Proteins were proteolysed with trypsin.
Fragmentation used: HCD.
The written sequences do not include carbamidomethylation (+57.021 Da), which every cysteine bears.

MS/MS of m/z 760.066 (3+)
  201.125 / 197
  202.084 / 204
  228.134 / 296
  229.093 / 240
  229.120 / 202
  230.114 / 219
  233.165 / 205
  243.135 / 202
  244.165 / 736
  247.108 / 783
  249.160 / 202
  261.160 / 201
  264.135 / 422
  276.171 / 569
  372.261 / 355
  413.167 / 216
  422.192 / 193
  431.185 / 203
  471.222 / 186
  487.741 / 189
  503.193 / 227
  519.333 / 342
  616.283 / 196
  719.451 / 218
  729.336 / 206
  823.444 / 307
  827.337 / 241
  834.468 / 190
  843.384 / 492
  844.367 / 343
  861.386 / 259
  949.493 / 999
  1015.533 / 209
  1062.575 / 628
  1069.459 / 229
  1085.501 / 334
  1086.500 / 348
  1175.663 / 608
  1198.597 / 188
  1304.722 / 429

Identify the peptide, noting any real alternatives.
QYNNLNNLELIDDSIFKPK (firm)

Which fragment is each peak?
mz,ion
244.165,y2
372.261,y3
519.333,y4
719.451,y6
834.468,y7
949.493,y8
1062.575,y9
1175.663,y10
1304.722,y11
823.444,y14^2
861.386,b7
503.193,b4-NH3
616.283,b5-NH3
729.336,b6-H2O
843.384,b7-H2O
844.367,b7-NH3
1085.501,b9-H2O
1086.500,b9-NH3
1198.597,b10-H2O
264.135,a2
201.125,SI internal
228.134,NL internal
229.093,NN internal
229.120,ID internal
233.165,IF-CO internal
243.135,LE internal
261.160,IF internal
276.171,FK internal
471.222,NNLE internal

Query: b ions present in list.
b7.